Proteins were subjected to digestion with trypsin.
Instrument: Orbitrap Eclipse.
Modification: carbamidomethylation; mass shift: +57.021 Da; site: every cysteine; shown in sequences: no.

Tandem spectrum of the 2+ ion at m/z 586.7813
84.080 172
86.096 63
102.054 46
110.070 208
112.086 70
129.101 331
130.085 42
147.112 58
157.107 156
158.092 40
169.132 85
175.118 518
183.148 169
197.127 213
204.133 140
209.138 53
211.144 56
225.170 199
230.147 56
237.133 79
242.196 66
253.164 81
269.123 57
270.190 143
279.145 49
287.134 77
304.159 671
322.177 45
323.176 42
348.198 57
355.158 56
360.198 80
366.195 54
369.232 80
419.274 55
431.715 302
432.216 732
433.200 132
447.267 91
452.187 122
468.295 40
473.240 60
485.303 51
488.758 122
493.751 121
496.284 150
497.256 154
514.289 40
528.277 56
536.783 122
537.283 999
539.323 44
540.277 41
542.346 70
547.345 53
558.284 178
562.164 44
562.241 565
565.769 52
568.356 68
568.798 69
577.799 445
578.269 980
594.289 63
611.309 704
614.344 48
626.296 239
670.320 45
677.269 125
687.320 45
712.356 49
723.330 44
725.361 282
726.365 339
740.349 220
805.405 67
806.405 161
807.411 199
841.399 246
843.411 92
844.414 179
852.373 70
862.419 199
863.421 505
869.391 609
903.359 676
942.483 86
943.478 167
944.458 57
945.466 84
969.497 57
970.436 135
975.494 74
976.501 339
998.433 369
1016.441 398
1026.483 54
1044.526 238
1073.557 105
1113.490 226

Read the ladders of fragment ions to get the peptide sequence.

The uncharged mass of the precursor at m/z 586.7813 (2+) is 1171.548 Da.

Beginning at water plus a proton (19.018), read the y ions from the C-terminus:
y1 175.118: +156.100 = R
y2 304.159: +129.041 = E
y3 433.200: +129.041 = E
y4 562.241: +129.041 = E
y5 677.269: +115.028 = D
y7 903.359: +226.090 = a gap (could be E + P, in either order)
y8 1016.441: +113.082 = L/I
Gap between the last y ion and the whole peptide (MH+): 156.11 = R

Beginning at a proton (1.007), read the b ions from the N-terminus:
b2 270.190: +269.183 = a gap (could be L/I + R, in either order)
b4 496.284: +226.094 = a gap (could be E + P, in either order)
b5 611.309: +115.025 = D
b6 740.349: +129.040 = E
b7 869.391: +129.042 = E
b8 998.433: +129.042 = E
Step from the final b ion to the whole peptide (MH+ - H2O): 156.11 = R

Sequence with mass gaps: RL{226.094}DEEER. L = Leu or Ile.

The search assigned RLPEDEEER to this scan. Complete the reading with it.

226.094: PE, 226.095 by calculation
Total: 1171.547 Da calculated, 1171.548 Da from the precursor.

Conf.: almost certain, 99%
Fragment matches: L/I immonium (86.096), E immonium (102.054), R-NH3 immonium (112.086), y(1)-H2O (157.107), y(1)-NH3 (158.092), y(1) (175.118), a(2) (242.196), b(2)-NH3 (253.164), b(2) (270.190), y(2)-NH3 (287.134), y(2) (304.159), y(3) (433.200), y(7)²⁺ (452.187), b(4) (496.284), y(4) (562.241), parent-NH3²⁺ (578.269), b(5)-NH3 (594.289), b(5) (611.309), y(5) (677.269), a(6) (712.356), b(6)-NH3 (723.330), b(6) (740.349), a(7) (841.399), b(7)-NH3 (852.373), b(7) (869.391), y(7) (903.359), a(8) (970.436), b(8) (998.433), y(8) (1016.441)